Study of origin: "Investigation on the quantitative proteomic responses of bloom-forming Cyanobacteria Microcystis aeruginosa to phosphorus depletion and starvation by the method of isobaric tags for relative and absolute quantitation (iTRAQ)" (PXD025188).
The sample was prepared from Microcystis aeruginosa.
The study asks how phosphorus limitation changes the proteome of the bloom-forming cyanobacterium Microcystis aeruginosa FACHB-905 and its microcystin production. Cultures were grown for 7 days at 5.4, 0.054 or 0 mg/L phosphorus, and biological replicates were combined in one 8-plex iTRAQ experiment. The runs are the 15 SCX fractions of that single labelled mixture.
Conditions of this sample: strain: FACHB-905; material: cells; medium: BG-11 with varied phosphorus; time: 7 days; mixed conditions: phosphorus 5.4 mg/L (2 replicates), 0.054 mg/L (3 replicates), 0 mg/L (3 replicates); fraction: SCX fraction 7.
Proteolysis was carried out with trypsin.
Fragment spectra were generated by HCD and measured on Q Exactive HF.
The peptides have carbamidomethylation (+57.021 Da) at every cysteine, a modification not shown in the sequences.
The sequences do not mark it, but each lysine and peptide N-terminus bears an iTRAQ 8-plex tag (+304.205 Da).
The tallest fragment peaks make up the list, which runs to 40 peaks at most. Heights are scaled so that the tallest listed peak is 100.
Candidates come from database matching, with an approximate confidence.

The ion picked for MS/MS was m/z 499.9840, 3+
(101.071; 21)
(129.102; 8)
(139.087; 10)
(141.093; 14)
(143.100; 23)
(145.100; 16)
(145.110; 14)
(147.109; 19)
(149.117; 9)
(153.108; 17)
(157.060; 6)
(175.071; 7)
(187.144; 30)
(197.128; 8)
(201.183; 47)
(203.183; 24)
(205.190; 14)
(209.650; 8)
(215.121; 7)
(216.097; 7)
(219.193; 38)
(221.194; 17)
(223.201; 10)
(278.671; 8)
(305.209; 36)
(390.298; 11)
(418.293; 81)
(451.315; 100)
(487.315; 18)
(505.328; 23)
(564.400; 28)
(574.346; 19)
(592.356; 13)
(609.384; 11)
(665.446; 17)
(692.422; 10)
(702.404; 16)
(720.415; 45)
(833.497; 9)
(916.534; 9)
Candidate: ISSQLTIK (99%)
Mods: only the fixed ones
Theoretical neutral mass: 1496.9388 Da
Mass error: -5.7 ppm
Explained intensity: 58%
Bonds covered: 7 of 7
From protein: SnoaL-like domain-containing protein (MAE_07350, B0JQ98)
Species: Microcystis aeruginosa
Termini: one end was not made by the enzyme
Order not shown by the fragments: none
Peak labels:
imm(Q): 101.071
internal SS-H2O: 157.060
internal SS: 175.071
internal SQ: 216.097
tag ion: 305.209
a1: 390.298
b1: 418.293
y1: 451.315
b2-H2O: 487.315
b2: 505.328
y2: 564.400
b3-H2O: 574.346
b3: 592.356
y3: 665.446
a4: 692.422
b4-H2O: 702.404
b4: 720.415
b5: 833.497
b6-H2O: 916.534